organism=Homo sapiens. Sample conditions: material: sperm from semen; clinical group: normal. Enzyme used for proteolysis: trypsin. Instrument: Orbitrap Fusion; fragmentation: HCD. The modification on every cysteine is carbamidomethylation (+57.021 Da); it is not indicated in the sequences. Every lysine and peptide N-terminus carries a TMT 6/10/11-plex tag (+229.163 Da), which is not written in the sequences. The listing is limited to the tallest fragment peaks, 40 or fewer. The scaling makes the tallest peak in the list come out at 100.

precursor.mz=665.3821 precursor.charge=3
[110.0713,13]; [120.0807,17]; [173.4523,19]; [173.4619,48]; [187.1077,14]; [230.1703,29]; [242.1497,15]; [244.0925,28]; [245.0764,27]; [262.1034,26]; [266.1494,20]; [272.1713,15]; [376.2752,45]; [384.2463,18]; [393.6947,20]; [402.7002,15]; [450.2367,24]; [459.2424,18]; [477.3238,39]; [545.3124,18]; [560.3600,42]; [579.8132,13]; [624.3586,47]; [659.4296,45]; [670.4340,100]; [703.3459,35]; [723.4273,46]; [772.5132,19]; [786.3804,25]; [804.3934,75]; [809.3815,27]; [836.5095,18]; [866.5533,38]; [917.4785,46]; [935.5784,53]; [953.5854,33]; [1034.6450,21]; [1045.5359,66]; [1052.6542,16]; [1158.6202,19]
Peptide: ETQDTLQLLVM(ox)TK (confidence 0.99)
Mods: oxidation on M11; Formula: C81[13C]8H154N18[15N]2O28S; Error: +3.7 ppm; Matched intensity: 48%; Bond coverage: 9 of 12; From protein: Tektin-5 (TEKT5, Q96M29); Observed mass: 1993.124 Da; Order not fixed by the main ion series: E1-D4
Fragment annotation: 230.17 whole tag, 376.28 y1, 477.32 y2, 560.36 y3-CH4SO, 624.36 y3, 659.43 y4-CH4SO, 703.35 b4, 723.43 y4, 772.51 y5-CH4SO, 786.38 b5-H2O, 804.39 b5, 836.51 y5, 917.48 b6, 1045.54 b7, 1158.62 b8